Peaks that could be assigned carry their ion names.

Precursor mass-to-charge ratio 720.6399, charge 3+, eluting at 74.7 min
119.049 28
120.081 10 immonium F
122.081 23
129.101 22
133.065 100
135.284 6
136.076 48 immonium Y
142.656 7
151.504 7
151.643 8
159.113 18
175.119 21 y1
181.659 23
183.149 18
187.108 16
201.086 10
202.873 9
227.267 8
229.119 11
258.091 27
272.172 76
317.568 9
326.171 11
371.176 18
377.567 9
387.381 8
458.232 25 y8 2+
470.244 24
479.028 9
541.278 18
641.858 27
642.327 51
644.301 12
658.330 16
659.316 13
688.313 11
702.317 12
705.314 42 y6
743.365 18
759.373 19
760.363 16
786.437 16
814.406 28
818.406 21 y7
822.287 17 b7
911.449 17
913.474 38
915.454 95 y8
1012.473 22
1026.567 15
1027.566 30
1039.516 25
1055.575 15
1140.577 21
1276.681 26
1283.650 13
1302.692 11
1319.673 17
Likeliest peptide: FAEDDDEPYYPINTEADR
Confidence: strong
Share of listed intensity explained: 22%
Bonds covered: 5 of 17

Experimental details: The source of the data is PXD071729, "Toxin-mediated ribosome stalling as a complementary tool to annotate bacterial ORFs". Biological source: Mycobacterium tuberculosis H37Rv. Digestion of the proteins employed trypsin. For these measurements the instrument was Orbitrap Eclipse.